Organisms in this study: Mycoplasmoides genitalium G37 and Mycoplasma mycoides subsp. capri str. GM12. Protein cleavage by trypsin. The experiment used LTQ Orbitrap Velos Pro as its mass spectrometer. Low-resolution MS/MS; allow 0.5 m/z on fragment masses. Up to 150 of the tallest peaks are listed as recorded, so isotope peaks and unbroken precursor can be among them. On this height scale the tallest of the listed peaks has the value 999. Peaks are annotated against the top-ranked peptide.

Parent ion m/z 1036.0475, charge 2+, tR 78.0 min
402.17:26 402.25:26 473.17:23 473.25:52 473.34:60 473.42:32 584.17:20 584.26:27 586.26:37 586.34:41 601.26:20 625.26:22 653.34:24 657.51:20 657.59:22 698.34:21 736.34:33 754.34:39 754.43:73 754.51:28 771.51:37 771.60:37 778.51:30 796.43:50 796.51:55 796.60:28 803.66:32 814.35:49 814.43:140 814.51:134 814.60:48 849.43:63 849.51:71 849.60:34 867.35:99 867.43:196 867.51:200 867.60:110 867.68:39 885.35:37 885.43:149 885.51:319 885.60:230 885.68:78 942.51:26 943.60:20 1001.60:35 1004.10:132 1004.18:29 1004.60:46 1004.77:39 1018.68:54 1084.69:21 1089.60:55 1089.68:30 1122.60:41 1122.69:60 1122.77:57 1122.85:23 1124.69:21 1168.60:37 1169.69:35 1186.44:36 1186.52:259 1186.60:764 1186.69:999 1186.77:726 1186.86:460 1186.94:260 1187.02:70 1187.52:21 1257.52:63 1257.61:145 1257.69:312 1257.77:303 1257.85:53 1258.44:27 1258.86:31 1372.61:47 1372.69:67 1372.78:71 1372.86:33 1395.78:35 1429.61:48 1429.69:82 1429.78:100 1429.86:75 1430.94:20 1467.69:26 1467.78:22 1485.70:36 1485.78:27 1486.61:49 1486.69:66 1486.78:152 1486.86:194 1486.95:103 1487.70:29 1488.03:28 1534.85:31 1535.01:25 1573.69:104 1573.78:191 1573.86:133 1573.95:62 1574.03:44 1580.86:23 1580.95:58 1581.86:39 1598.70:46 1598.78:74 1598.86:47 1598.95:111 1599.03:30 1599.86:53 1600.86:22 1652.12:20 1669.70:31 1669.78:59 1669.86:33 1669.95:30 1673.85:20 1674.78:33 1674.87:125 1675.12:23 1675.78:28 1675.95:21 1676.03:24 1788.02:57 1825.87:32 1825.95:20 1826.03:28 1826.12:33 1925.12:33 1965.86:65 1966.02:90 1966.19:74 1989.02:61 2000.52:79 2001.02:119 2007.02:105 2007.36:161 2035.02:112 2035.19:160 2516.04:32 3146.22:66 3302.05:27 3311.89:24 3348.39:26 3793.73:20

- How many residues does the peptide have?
  22 residues long.

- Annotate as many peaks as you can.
  402.17 (y4) | 473.34 (y5 +A) | 586.34 (y6 +I) | 657.59 (y7 +A) | 771.51 (y8 +N) | 1089.60 (y11 +GM[Oxidation]N) | 1186.69 (y12 +P) | 1257.69 (y13 +A) | 1372.78 (y14 +D) | 1429.78 (y15 +G) | 1486.86 (y16 +G) | 1573.78 (y17 +S) | 1674.87 (y18 +T) | 1788.02 (y19 +L) | 814.43 (b9) | 1485.70 (b16) | 1598.95 (b17 +I) | 1669.78 (b18 +A) | 1826.12 (b20 +GV) | 1925.12 (b21 +V) | 754.43 (y8-NH3) | 796.51 (b9-H2O) | 867.43 (b10-H2O) | 1467.69 (b16-H2O) | 1580.95 (b17-H2O) | 885.43 (b10 or y9)

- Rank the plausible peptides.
  IGILTSGGDAPGM[Oxidation]NNAIAGVVK, probability 0.99